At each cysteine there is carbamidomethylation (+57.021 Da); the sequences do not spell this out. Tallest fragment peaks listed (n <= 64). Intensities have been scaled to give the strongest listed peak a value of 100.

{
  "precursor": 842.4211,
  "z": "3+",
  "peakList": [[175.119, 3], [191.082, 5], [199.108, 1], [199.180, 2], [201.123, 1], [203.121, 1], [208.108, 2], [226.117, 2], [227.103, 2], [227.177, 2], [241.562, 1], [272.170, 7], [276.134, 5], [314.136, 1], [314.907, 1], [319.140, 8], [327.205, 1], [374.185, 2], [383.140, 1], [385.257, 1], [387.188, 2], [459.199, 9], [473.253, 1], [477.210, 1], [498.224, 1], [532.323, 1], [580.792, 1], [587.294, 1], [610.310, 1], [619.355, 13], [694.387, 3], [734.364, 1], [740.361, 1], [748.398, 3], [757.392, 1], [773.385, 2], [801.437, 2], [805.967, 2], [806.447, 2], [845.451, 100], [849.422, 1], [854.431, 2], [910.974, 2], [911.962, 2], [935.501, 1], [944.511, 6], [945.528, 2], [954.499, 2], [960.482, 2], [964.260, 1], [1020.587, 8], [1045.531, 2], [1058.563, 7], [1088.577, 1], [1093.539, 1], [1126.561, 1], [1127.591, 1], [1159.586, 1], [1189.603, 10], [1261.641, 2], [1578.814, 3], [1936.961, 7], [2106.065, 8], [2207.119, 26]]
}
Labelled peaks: y1 (175.12), y2 (272.17), y3 (385.26), y4 (532.32), y5 (619.36), y6 (748.40), y7 (845.45), y9 (1058.56), y10 (1189.60), y13 (1578.81), y14++ (854.43), y15++ (910.97), y18 (2106.07), y19 (2207.12), b1 (191.08), b2 (319.14), b4 (477.21), y20-NH3++ (1159.59), b4-H2O (459.20), int PE-CO (199.11), int PE (227.10), int PES (314.14), int NKM (374.19), int TGLD (387.19), int KMNV (473.25)
Best match: (carb)-FQTGLDLEFNKMNVPESFLPR (highly likely)
Modified residues: carbamylation on the N-terminus | Elemental formula: C114H173N29O34S | Calculated monoisotopic mass: 2524.2420 Da | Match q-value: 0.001 | Protein match: Vitellogenin (NEMVEDRAFT_v1g205229, A7S177) | Measured neutral mass: 2524.241 Da

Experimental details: The sample comes from Nematostella vectensis. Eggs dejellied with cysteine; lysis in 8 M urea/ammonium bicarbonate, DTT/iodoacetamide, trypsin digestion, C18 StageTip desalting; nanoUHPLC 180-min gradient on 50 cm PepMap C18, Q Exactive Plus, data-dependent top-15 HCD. Proteins were cut into peptides with trypsin. Charge deconvolution was applied to those fragments whose charge was readable.